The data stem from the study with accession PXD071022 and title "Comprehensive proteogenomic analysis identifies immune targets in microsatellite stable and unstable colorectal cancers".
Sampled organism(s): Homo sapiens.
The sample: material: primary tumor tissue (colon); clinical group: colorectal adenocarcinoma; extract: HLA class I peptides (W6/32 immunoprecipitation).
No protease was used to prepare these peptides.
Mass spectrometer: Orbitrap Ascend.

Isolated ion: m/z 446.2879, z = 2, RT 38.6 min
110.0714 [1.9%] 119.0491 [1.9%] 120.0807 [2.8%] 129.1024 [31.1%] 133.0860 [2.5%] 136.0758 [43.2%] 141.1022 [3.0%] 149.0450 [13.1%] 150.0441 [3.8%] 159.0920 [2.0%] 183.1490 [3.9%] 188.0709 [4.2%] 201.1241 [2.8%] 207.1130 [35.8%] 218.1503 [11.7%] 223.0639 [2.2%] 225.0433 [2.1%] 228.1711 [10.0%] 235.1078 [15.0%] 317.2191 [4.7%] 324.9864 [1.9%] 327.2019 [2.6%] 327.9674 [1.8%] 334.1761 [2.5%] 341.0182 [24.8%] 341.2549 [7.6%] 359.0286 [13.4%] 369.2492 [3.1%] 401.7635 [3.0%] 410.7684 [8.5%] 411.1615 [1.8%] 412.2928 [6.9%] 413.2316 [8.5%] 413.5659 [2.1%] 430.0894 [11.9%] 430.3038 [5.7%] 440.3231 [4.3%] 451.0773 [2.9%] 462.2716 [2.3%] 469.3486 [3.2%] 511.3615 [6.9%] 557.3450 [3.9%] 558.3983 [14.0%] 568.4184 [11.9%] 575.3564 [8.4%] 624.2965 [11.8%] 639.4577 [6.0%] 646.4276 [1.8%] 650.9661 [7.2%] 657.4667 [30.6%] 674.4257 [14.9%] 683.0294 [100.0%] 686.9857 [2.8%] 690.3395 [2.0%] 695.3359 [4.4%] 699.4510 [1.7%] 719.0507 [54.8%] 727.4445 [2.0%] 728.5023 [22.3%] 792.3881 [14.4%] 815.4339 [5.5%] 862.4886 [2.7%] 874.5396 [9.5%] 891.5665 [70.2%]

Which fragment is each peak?
* 136.0758 = imm Y
* 201.1241 = y2-NH3
* 207.1130 = a2
* 218.1503 = y2
* 235.1078 = b2
* 317.2191 = y3
* 334.1761 = b3
* 341.2549 = VKI internal
* 401.7635 = b7(2+)
* 412.2928 = y4-H2O
* 430.3038 = y4
* 440.3231 = VKIV internal
* 462.2716 = b4
* 469.3486 = KIVK internal
* 557.3450 = b5-H2O
* 558.3983 = y5
* 575.3564 = b5
* 646.4276 = a6
* 657.4667 = y6
* 674.4257 = b6
* 728.5023 = y7
* 891.5665 = prec

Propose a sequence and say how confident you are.
YAVKIVKA (99%)

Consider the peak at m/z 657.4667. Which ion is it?
The ion y6 accounts for m/z 657.4667: the last 6 residues (VKIVKA), charge 1+.

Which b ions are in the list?
b2, b3, b4, b5, b6 and b7.

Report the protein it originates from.
Protein arginine N-methyltransferase 1 (PRMT1, Q99873), residues 125 to 132.

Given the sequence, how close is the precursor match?
The error is +2.6 ppm, given a calculated m/z of 446.2867.